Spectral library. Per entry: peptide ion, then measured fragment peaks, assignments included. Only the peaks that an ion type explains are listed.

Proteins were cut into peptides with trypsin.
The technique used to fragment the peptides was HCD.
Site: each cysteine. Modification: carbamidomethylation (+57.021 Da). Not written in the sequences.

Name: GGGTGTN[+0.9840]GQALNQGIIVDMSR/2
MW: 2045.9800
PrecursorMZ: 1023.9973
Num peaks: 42
175.119 15 y1
219.080 7 internal-MS
245.125 5 y2-17
255.108 9 b4-18
262.151 19 y2
273.120 11 b4
301.114 4 internal-N[+0.9840]GQ
312.130 8 b5-18
330.140 4 b5
372.152 5 internal-N[+0.9840]GQA
393.191 69 y3
413.175 24 b6-18
431.189 7 b6
508.218 78 y4
528.208 8 b7-18
546.219 7 b7
585.232 8 b8-18
607.286 74 y5
713.285 12 b9-18
720.370 100 y6
784.321 17 b10-18
833.456 12 y7
878.930 4 y17-18^2
890.478 72 y8
897.404 14 b11-18
915.418 3 b11
1001.517 14 y9-17
1018.536 36 y9
1029.469 3 b12
1115.550 13 y10-17
1132.578 93 y10
1140.502 3 b13-17
1228.630 3 y11-17
1245.663 59 y11
1316.698 60 y12
1427.726 5 y13-17
1444.765 21 y13
1501.778 28 y14
1599.781 11 y15-17
1616.811 46 y15
1717.841 5 y16
1774.888 4 y17
Confidence in the match: 99%

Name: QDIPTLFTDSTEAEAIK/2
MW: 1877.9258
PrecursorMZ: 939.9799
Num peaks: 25
129.102 8 y1-18
147.112 8 y1
226.082 29 b2-18
294.181 7 internal-IPT-18
312.191 8 internal-IPT
331.233 6 y3
339.163 11 b3-18
459.259 3 internal-PTLF
460.275 3 y4
531.315 9 y5
537.268 6 b5-18
660.358 3 y6
675.334 7 internal-PTLFTD
761.886 8 y14^2
762.392 11 y14^2+i
818.429 3 y15^2
848.434 14 y8
930.959 11 prec-18^2
963.465 11 y9
1064.513 29 y10
1211.580 35 y11
1324.660 12 y12
1425.709 13 y13
1504.746 8 y14-18
1522.761 100 y14
Confidence in the match: 90%